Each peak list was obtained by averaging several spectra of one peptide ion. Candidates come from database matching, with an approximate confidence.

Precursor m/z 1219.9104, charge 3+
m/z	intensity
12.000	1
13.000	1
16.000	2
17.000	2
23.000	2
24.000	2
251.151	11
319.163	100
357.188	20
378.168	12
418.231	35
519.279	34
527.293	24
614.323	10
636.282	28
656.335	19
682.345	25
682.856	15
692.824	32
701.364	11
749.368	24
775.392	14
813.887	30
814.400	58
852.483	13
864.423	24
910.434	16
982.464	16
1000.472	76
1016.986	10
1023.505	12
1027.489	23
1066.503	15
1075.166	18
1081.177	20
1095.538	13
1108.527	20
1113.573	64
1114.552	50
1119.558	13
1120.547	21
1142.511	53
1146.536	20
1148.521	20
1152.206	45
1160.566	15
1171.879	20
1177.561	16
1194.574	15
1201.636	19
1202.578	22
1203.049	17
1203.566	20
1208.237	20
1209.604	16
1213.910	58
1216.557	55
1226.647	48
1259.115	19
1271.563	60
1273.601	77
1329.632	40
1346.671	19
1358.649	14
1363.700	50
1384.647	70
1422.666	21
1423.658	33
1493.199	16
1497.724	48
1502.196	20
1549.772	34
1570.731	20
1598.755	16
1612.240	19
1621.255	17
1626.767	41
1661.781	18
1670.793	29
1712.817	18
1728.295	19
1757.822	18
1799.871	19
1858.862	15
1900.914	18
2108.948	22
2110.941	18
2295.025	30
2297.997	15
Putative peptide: RAEGISSYYDELIEMTSYWHLLGEGTHTVN[Deamidated]GK
Certainty: very strong
Lower-ranked matches: -
Elemental formula: C162H241N41O54S
Intensity explained: 64%
Backbone bonds with an ion: 23 of 31
Protein match: Ribonucleoside-diphosphate reductase 1 subunit beta (nrdB, P69924)
Residues: 150-181
What each peak is: {"y3": 319.163, "y10": 1000.472, "b12": 1384.647, "b11": 1271.563, "prec-H2O(3+)": 1213.910, "y8": 814.400, "b20(2+)": 1216.557, "b10": 1142.511, "y13": 1363.700, "b13": 1497.724, "y12": 1226.647, "b14": 1626.767, "b22(2+)": 1329.632, "y4": 418.231, "y5": 519.279, "y14": 1549.772, "b12(2+)": 692.824, "b19": 2295.025, "b14(2+)": 813.887, "b11(2+)": 636.282, "y13(2+)": 682.345, "b13(2+)": 749.368, "b5": 527.293, "b8": 864.423, "b9": 1027.489, "b18": 2108.948, "b24(2+)": 1422.666, "b3": 357.188, "y13-NH3": 1346.671, "y6": 656.335, "y16": 1799.871, "b28-NH3(2+)": 1612.240, "y17": 1900.914, "b29-NH3(2+)": 1661.781, "b15": 1757.822, "y15": 1712.817, "y10-H2O": 982.464, "b26-NH3(2+)": 1493.199, "a14": 1598.755, "y12-NH3": 1209.604, "y13(2+)+i": 682.856, "b16": 1858.862, "y14(2+)": 775.392, "y11-H2O": 1095.538, "b7": 701.364, "int(HL)": 251.151, "b6": 614.323}

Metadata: Sample organism: Escherichia coli. The data were collected using HCD fragmentation.